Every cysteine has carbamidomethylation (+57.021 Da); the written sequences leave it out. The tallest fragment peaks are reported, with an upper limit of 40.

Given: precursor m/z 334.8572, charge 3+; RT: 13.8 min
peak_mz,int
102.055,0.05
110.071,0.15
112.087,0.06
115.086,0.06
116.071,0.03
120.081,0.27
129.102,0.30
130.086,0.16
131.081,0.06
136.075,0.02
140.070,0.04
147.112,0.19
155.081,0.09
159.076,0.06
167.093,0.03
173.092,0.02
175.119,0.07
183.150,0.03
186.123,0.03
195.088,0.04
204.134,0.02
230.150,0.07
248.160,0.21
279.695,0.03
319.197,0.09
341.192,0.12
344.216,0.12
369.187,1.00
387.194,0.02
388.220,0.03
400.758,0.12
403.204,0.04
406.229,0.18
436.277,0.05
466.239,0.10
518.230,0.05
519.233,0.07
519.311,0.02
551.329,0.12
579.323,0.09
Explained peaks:
147.112: y_1 +K
248.160: y_2 +T
319.197: y_3 +A
406.229: y_4 +S
519.311: y_5 +L
387.194: b_3 +ETR
129.102: y_1-H2O
130.086: y_1-NH3
230.150: y_2-H2O
116.071: y_2-NH3++
388.220: y_4-H2O
369.187: b_3-H2O
466.239: b_4-H2O
579.323: b_5-H2O
102.055: a_1
131.081: int. SA-CO
155.081: int. AT-H2O
159.076: int. SA
173.092: int. AT
112.087: Imm-R-NH3
Possible peptides: {"ETRPLSATK": "99%"}
Precursor mass error: -0.8 ppm; Intensity explained: 66%; Backbone bonds with an ion: 6 of 8; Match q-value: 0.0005; Taxon: Bacillus subtilis; Cleavage: one end was not made by the enzyme; Order taken from the database: E1-R3

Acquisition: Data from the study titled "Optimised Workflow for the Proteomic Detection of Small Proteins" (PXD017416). The material is from Bacillus subtilis subsp. subtilis str. 168. Sample conditions: strain: 168 trp+; material: cells (intracellular proteins); extract: Lys-C digest; method: Q Exactive, HCD. The spectra were recorded with HCD fragmentation.